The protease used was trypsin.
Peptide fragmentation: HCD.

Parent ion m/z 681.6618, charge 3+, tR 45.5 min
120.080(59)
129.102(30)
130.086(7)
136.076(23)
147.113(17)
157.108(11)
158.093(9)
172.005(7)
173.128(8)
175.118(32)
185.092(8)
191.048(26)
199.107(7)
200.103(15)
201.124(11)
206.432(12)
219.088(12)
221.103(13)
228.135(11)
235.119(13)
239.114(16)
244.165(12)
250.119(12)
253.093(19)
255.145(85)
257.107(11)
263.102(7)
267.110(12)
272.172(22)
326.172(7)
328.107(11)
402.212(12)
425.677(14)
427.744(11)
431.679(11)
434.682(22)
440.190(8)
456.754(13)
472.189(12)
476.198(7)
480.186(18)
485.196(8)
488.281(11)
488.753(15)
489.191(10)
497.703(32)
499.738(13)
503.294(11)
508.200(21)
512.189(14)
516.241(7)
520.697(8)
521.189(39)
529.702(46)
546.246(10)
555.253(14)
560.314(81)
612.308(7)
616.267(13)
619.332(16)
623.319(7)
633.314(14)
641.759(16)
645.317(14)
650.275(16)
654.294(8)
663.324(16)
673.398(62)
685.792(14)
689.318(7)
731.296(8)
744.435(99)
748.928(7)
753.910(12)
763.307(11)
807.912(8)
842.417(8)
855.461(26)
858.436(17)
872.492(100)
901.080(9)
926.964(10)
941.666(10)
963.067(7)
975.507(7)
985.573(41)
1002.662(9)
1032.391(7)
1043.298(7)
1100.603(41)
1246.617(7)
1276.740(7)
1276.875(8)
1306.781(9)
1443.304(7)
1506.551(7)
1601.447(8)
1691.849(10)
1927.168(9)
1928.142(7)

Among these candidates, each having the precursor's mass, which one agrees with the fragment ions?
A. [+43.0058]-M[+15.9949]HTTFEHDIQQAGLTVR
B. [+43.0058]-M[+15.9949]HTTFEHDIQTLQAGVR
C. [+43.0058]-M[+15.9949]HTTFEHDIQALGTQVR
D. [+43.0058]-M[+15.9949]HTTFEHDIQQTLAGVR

Chosen: C ([+43.0058]-M[+15.9949]HTTFEHDIQALGTQVR). b and y ion matches: 14 for A, 14 for B, 18 for C and 14 for D.

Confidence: near certain
What each peak is: [(175.118, "y1 +R"), (503.294, "y4 +TQV"), (560.314, "y5 +G"), (673.398, "y6 +L"), (744.435, "y7 +A"), (872.492, "y8 +Q"), (985.573, "y9 +I"), (1100.603, "y10 +D"), (619.332, "y11^2 +H"), (807.912, "y14^2 +TFE"), (858.436, "y15^2 +T"), (926.964, "y16^2 +H"), (191.048, "b1 +[+43.0058]-M[+15.9949]"), (328.107, "b2 +H"), (472.189, "b7^2"), (529.702, "b8^2 +D"), (650.275, "b10^2 +IQ"), (685.792, "b11^2 +A"), (157.108, "y1-H2O"), (158.093, "y1-NH3"), (855.461, "y8-NH3"), (427.744, "y8-H2O^2"), (512.189, "b4-H2O"), (520.697, "b8-H2O^2"), (641.759, "b10-NH3^2"), (200.103, "internal QA"), (221.103, "internal HT-H2O"), (228.135, "internal QV"), (239.114, "internal HT"), (253.093, "internal HD"), (267.110, "internal EH"), (120.080, "imm(F)")]